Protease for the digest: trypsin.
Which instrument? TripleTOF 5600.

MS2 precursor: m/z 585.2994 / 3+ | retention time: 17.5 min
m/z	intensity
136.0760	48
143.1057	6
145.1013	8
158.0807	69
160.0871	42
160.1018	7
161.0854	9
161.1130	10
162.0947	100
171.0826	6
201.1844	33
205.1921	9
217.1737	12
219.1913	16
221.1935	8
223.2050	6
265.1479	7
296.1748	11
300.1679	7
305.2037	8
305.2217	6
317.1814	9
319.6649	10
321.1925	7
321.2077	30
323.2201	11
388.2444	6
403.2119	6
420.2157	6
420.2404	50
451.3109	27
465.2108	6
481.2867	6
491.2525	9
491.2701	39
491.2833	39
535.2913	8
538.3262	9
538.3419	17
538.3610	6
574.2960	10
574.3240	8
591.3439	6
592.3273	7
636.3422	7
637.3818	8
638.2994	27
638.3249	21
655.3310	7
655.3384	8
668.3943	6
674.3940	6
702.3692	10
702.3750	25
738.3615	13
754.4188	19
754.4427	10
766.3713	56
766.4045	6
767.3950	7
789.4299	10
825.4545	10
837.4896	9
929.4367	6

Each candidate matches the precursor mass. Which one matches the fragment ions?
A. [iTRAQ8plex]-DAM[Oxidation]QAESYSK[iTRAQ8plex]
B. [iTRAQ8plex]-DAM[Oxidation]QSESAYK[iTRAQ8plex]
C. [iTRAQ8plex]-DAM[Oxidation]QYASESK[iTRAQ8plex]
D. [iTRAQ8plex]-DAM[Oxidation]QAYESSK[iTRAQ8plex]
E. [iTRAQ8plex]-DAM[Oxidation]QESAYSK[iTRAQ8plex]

Answer: C
Series b and y, matched ions: 6 for A, 5 for B, 9 for C, 7 for D and 6 for E.

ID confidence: 0.99
Peak annotations: 451.3109 -> y(1)+, 538.3419 -> y(2)+, 754.4188 -> y(4)+, 825.4545 -> y(5)+, 420.2404 -> b(1)+, 491.2701 -> b(2)+, 638.2994 -> b(3)+, 766.3713 -> b(4)+, 929.4367 -> b(5)+, 702.3692 -> b(4)-CH4SO+, 136.0760 -> Y immonium